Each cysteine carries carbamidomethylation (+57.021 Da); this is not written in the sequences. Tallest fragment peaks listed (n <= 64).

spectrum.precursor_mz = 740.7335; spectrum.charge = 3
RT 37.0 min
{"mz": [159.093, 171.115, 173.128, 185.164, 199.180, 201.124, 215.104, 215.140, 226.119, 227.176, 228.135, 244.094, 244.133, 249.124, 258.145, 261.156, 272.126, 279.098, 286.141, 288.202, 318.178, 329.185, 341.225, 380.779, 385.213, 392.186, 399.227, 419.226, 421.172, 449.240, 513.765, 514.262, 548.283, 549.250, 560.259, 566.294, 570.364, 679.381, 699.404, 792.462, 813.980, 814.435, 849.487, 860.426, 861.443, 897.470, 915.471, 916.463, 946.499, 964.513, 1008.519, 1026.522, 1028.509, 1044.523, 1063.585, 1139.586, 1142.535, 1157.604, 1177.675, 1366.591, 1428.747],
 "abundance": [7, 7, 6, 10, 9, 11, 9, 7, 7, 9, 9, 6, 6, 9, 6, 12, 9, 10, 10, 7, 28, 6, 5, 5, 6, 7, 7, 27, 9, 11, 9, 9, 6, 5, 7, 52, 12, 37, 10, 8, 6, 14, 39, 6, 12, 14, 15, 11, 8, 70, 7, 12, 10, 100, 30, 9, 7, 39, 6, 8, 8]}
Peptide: KLGGTIEDTEIVDGLIFTGNK
Confidence: high
Mods: none; Precursor mass error: +4.6 ppm; Explained intensity: 78%; Cleavages seen: 14 of 20; Measured neutral mass: 2219.179 Da; Order not shown by the fragments: K1-I6, N20-K21
What each peak is:
1044.523,b10
964.513,y9
566.294,y5
1157.604,b11
849.487,y8
679.381,y6
1063.585,y10
318.178,y3
419.226,y4
915.471,b9
897.470,b9-H2O
814.435,b8
1026.522,b10-H2O
570.364,b6
261.156,y2
449.240,b9-H2O++
286.141,internal-DGL
699.404,b7
514.262,b10-H2O++ iso1
215.104,internal-VD
249.124,internal-FT
1139.586,b11-H2O
228.135,internal-LGG
513.765,b10-H2O++
227.176,internal-LI
272.126,internal-VDG
199.180,internal-LI-CO
946.499,y9-H2O
792.462,y7
171.115,internal-LG
215.140,internal-TI
399.227,internal-DGLI
244.133,y2-NH3
548.283,y5-H2O
329.185,internal-LGGT

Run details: Protein digestion was performed with trypsin. Fragmentation = HCD.